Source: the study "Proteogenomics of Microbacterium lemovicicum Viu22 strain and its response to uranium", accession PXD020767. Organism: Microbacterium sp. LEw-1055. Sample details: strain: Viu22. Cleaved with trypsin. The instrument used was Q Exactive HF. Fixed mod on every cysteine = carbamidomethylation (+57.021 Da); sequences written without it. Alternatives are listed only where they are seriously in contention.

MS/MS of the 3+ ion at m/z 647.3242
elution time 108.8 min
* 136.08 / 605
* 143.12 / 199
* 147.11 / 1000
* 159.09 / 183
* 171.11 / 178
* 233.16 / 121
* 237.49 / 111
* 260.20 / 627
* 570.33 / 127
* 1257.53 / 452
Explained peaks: 147.11 [y1+]; 260.20 [y2+]; 136.08 [Imm-Y]; 143.12 [a2+]; 159.09 [Imm-W]; 171.11 [b2+]; 570.33 [y4+]
Candidates, best first:
  LGGDDWDQRLVDYFIK (90%)
Modifications: none
Formula: C89H130N22O27
Monoisotopic mass: 1938.9476 Da
Precursor mass error: +1.6 ppm
Share of listed intensity explained: 81%
Bonds covered: 4 of 15